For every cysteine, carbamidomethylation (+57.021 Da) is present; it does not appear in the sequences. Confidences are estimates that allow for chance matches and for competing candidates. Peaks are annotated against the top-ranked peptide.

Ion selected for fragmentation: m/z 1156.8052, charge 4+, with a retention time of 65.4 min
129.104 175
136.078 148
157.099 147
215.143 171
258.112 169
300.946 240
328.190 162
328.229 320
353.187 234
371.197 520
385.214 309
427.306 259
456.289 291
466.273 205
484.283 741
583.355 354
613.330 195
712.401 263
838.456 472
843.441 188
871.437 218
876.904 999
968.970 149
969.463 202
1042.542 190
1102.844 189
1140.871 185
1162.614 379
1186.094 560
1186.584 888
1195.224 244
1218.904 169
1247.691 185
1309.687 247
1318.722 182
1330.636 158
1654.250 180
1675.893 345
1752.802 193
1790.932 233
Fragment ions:
  1752.802 y14
  876.904 y14(2+)
  968.970 y16(2+)
  1186.094 y20(2+)
  1102.844 y28(3+)
  157.099 b2
  371.197 b4
  484.283 b5
  583.355 b6
  712.401 b7
  843.441 b8
  1042.542 b10
  353.187 b4-H2O
  466.273 b5-H2O
  129.104 a2
  456.289 a5
  258.112 int(QE)
  328.190 int(VDL)
  136.078 immonium Y
  969.463 y16(2+) isotope
Matches:
- GVVDLVEMQAYLYENELGDDPHTVAIPEDMQELAEEYRDK: 90%
PTMs: none; Formula: C201H307N49O72S2; Calculated mass: 4623.1309 Da; Mass error: +13.1 ppm; Bond coverage: 11 of 39; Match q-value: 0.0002; Source protein: Elongation factor G (fusA, A0A1D2JVD7); Protein positions: 174-213; Organism: Brochothrix thermosphacta; Measured neutral mass: 4623.192 Da; Order not shown by the fragments: G1-V2, V3-D4, Q9-A10, Y11-L12, Y13-D20, P21-V24, A25-I26, P27-K40

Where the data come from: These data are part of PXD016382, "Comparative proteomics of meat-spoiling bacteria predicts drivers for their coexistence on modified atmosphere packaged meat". The proteins underwent trypsin digestion. The spectra come from Q Exactive HF-X, and fragmentation was by HCD.